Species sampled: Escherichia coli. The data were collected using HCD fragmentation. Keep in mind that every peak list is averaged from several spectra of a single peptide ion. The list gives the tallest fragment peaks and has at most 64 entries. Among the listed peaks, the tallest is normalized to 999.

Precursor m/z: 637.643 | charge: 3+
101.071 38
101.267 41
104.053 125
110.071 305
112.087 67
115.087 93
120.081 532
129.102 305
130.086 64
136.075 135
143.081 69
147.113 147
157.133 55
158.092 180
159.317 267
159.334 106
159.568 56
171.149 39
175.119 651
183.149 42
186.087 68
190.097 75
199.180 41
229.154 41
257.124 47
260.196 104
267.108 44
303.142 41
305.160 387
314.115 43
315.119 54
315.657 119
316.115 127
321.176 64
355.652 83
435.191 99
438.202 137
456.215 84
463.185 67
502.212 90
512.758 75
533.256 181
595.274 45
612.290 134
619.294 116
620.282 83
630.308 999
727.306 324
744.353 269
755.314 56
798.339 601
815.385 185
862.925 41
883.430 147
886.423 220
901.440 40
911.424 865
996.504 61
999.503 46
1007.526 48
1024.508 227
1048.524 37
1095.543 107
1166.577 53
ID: RYEYN[Deamidated]ALLAAN[Deamidated]PPDSSK
Match probability: 0.99
Formula: C84H127N21O30
Calculated monoisotopic mass: 1909.9058 Da
Bond coverage: 10 of 16
Taxon: Escherichia coli
Stretches of unproven order: R1-N5, P13-D14
Fragment ions: y1+ at 147.113 | y3+ at 321.176 | y5+ at 533.256 | y6+ at 630.308 | y6++ at 315.657 | b5+ at 727.306 | b6+ at 798.339 | b7+ at 911.424 | b7++ at 456.215 | b8+ at 1024.508 | b8++ at 512.758 | b9+ at 1095.543 | b10+ at 1166.577 | y1-H2O+ at 129.102 | y1-NH3+ at 130.086 | b2-NH3+ at 303.142 | a7+ at 883.430 | a8+ at 996.504 | int(AA-CO) at 115.087 | int(AA) at 143.081 | Imm-R-NH3 at 112.087 | Imm-Y at 136.075